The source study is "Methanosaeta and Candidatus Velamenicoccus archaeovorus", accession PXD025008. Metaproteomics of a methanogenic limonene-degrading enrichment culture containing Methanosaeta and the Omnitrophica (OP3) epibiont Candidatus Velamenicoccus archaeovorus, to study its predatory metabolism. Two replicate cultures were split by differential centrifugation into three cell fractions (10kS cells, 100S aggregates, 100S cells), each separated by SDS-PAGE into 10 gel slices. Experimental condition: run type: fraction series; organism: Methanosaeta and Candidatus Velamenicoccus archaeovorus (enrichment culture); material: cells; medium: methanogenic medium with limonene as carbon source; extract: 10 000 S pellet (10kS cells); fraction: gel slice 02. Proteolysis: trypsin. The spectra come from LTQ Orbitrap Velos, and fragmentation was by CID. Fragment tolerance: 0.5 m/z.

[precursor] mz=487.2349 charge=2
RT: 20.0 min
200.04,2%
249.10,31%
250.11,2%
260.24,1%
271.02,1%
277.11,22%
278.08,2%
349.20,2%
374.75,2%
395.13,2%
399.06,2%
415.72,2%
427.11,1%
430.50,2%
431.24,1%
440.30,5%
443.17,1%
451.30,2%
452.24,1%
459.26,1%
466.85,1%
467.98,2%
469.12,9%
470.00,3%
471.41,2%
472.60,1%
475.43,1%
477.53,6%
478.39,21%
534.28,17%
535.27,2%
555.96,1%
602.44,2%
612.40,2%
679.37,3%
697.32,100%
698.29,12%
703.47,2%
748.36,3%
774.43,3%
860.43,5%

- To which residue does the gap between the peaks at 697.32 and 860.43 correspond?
  The spacing of 163.11 matches tyrosine (Y), whose residue mass is 163.06.

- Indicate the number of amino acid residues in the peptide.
  8 residues.

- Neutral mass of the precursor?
  From (m/z − 1.00728) × 2 we get 972.455 Da.

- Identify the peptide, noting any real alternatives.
  LYYGTNDK (prob. 0.99)

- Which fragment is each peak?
  249.10: a2, 277.11: b2, 440.30: b3, 478.39: precursor-18^2, 534.28: y5, 535.27: y5+i, 679.37: y6-18, 697.32: y6, 698.29: y6+i, 860.43: y7